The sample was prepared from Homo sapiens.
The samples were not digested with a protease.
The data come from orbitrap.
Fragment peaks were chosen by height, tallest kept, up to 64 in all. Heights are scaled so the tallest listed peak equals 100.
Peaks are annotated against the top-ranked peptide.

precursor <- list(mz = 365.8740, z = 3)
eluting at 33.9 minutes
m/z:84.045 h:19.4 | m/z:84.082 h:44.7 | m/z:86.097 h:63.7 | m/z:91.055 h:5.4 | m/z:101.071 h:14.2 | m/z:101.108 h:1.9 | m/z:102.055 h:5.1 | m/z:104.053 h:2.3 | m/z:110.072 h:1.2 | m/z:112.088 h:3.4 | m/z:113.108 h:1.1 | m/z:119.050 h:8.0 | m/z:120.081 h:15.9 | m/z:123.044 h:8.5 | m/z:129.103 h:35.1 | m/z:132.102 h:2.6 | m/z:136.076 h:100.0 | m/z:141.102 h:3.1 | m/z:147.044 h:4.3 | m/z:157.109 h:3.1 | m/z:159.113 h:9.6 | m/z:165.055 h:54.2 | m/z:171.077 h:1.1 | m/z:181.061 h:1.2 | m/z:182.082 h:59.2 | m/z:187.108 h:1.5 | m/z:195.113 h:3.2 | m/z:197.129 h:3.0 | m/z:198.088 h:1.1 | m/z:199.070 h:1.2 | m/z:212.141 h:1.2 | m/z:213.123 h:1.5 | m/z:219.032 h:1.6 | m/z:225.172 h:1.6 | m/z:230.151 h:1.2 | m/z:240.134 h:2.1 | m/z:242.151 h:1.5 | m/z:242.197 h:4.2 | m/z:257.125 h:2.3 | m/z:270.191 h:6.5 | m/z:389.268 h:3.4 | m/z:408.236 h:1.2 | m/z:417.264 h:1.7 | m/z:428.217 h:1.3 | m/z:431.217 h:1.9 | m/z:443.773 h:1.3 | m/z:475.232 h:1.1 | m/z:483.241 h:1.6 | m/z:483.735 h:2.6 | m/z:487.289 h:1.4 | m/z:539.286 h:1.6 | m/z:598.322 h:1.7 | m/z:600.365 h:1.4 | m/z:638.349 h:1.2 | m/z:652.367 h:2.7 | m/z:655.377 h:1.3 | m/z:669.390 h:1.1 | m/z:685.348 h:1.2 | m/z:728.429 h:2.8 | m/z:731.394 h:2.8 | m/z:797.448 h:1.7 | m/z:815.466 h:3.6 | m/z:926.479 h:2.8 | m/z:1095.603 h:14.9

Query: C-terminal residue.
Tyrosine, symbol Y.

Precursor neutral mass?
1094.600 Da, calculated as (m/z − 1.00728) × 3.

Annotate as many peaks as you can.
182.082 = y1, 230.151 = b2, 487.289 = b4, 728.429 = b6, 815.466 = b7, 408.236 = b7++, 212.141 = b2-H2O, 213.123 = b2-NH3, 797.448 = b7-H2O, 101.108 = a1, 1095.603 = p, 159.113 = internal SV-CO, 187.108 = internal SV, 242.151 = internal IQ, 84.045 = E-H2O immonium, 84.082 = K-NH3 immonium, 86.097 = L/I immonium, 101.071 = Q immonium, 102.055 = E immonium, 136.076 = Y immonium

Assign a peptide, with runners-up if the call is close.
KTKEIQSVY [99%]

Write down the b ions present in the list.
b2, b4, b6 and b7.